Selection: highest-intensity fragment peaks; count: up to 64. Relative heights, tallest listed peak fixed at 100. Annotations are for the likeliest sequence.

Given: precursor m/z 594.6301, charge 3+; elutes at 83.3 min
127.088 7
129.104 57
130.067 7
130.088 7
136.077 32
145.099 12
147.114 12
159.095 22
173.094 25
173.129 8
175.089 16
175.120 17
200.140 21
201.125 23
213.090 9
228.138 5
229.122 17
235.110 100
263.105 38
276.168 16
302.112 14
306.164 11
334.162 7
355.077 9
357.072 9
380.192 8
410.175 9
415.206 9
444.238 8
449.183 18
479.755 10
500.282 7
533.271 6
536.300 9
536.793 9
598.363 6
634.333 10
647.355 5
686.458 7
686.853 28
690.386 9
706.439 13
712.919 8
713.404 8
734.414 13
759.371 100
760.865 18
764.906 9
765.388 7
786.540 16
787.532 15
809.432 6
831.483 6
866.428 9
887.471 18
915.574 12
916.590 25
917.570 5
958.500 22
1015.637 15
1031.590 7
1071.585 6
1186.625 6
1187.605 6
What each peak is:
175.120: y1
276.168: y2
533.271: y4
759.371: y6
380.192: y6(2+)
887.471: y7
444.238: y7(2+)
958.500: y8
479.755: y8(2+)
1071.585: y9
536.300: y9(2+)
1186.625: y10
686.853: y11(2+)
263.105: b2
410.175: b3
235.110: a2
449.183: int(FWD)
159.095: imm W
Plausible peptides:
1) DFFWDIAKPEQETR, 99%
Modified residues: none
Calculated mass: 1780.8420 Da
Precursor error: +14.8 ppm
Share of listed intensity explained: 44%
Bond coverage: 10 of 13
From protein: Myb-binding protein 1A (MYBBP1A, Q9BQG0)
Residues: 37-50

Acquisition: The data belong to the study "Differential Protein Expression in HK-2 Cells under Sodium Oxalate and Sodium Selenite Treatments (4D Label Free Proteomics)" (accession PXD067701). Sampled organism(s): Homo sapiens. Enzyme used for proteolysis: trypsin. Note that the data were acquired on Q Exactive with HCD fragmentation.